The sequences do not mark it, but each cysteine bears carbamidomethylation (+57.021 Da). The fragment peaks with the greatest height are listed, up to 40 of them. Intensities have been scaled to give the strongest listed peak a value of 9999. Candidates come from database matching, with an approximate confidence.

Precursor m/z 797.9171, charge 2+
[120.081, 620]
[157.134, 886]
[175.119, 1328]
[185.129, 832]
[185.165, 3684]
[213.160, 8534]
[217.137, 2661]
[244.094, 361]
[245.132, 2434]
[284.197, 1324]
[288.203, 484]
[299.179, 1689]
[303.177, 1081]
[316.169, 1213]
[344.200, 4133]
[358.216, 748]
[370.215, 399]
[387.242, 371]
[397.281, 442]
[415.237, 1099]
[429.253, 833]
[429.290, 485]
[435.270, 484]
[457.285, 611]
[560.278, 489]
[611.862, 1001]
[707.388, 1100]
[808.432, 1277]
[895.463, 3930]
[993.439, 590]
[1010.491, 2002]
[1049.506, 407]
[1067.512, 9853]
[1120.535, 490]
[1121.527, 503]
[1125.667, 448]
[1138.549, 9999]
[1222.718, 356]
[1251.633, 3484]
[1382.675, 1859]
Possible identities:
1. VLMLAGDSTSNAFIR (99%)
PTMs: none | Monoisotopic mass: 1593.8185 Da | Mass error: +0.7 ppm | Cleavages seen: 11 of 14 | From protein: Sll0585 protein (sll0585, Q55865) | Protein positions: 64-78 | Species: Synechocystis sp. | Observed mass: 1593.820 Da | Residues the ladder does not order: V1-L2, S10-A12
Fragment annotation: 120.081 (F immonium), 157.134 (internal LA-CO), 175.119 (y1), 185.129 (internal LA), 185.165 (a2), 213.160 (b2), 217.137 (internal LM-CO), 244.094 (internal AGD), 245.132 (internal LM), 288.203 (y2), 316.169 (internal MLA), 344.200 (b3), 358.216 (internal LML), 429.253 (internal LMLA), 429.290 (a4), 435.270 (y3), 457.285 (b4), 707.388 (y6), 808.432 (y7), 895.463 (y8), 1010.491 (y9), 1049.506 (y10-H2O), 1067.512 (y10), 1120.535 (y11-H2O), 1121.527 (y11-NH3), 1138.549 (y11), 1251.633 (y12), 1382.675 (y13)

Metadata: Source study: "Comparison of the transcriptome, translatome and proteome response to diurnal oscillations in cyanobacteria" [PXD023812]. Organism(s): Synechocystis sp. PCC 6803 substr. GT-I. Recorded for this sample: strain: PCC 6803 substrain GT-I; material: cells; medium: BG-11; setting: turbidostat photobioreactor, artificial day-night light regime, 7% CO2. Proteolysis was carried out with trypsin. MS2 spectra: HCD, acquired on Q Exactive HF.